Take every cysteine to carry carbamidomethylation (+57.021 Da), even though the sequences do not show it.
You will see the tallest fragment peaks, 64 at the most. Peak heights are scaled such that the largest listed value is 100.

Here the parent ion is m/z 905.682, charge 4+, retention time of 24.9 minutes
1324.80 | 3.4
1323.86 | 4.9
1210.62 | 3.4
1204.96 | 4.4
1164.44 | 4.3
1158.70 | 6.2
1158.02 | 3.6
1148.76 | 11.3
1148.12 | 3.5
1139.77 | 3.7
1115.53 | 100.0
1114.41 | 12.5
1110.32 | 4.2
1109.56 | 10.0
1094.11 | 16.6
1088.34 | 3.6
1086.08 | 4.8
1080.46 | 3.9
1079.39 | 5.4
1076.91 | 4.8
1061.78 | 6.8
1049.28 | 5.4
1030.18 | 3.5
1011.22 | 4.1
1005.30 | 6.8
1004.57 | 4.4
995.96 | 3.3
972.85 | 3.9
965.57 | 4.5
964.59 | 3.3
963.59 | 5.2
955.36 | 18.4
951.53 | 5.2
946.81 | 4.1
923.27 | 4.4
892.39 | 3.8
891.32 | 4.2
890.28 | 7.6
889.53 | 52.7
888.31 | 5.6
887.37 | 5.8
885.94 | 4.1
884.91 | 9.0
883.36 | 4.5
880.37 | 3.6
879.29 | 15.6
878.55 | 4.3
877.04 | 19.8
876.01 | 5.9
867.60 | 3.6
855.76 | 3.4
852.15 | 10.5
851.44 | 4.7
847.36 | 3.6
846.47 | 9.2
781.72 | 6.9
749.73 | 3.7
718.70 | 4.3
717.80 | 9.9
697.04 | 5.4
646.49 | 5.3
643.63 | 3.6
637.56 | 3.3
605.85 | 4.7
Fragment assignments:
y13++ 717.80
y20++ 1148.76
b9+ 1079.39
b18++ 1094.11
b29+++ 1115.53
b9+ M+1 1080.46
Interpretation: DVMQNHLLQMLCLVAM(diox)EKPASTNSDDVRDEK
Estimated probability: 0.65
Other candidates: DVMQNHLLQM(diox)LCLVAMEKPASTNSDDVRDEK 0.10; anything else 0.25
The site of the modification is ambiguous.
Precursor neutral mass: 3618.699 Da

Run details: This one is from Homo sapiens. Conditions of this sample: strain: HEK293T; material: Flag-immunopurified G6PD from cells; genotype: G6PD site-specific acetyl-lysine K403; extract: in-gel trypsin digest of G6PD band. For digestion, trypsin was used. Recorded with CID fragmentation (instrument: LTQ Orbitrap). Fragments were measured at unit resolution, so match them within 0.5 m/z.